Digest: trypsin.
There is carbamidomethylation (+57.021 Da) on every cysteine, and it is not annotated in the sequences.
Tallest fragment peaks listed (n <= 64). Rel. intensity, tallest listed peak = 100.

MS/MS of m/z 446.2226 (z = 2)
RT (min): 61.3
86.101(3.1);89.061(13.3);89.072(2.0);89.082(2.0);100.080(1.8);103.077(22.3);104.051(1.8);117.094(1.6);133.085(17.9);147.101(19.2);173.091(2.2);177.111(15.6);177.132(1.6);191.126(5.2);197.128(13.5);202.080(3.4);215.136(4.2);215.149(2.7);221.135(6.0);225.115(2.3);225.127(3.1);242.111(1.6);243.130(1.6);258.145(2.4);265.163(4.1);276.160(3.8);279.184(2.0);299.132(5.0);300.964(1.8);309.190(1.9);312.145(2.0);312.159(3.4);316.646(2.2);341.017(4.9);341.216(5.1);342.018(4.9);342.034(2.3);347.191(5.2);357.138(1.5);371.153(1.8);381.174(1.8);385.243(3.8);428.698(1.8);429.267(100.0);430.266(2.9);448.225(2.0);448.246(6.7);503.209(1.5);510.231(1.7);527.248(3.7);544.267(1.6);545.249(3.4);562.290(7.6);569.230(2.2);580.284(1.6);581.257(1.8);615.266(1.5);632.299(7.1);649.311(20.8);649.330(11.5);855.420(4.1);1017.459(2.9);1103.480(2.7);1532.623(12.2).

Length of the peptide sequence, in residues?
Number of residues: 8.

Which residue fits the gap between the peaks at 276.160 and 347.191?
gap=71.031; residue=alanine (A); residue mass=71.037

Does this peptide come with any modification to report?
Negative.

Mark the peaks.
649.31 (y6); 562.29 (y5); 632.30 (y6-NH3); 448.25 (y4); 347.19 (y3); 215.14 (a2); 276.16 (y2); 527.25 (b5-H2O); 545.25 (b5); 312.16 (b3-H2O); 225.13 (b2-H2O); 258.15 (y2-H2O); 316.65 (y6-NH3++); 243.13 (b2); 544.27 (y5-H2O)

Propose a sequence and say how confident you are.
ELSNTAEK
Estimated confidence: 0.99

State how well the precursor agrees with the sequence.
From the calculated m/z, 446.2245, an error of -4.3 ppm follows.

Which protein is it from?
DNA protection during starvation protein (dps, P43313, Helicobacter pylori), residues 108 to 115.

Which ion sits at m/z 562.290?
Assignment for m/z 562.290: y5, i.e. the last 5 residues (NTAEK), charge 1+.

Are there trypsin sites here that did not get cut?
No missed cleavages.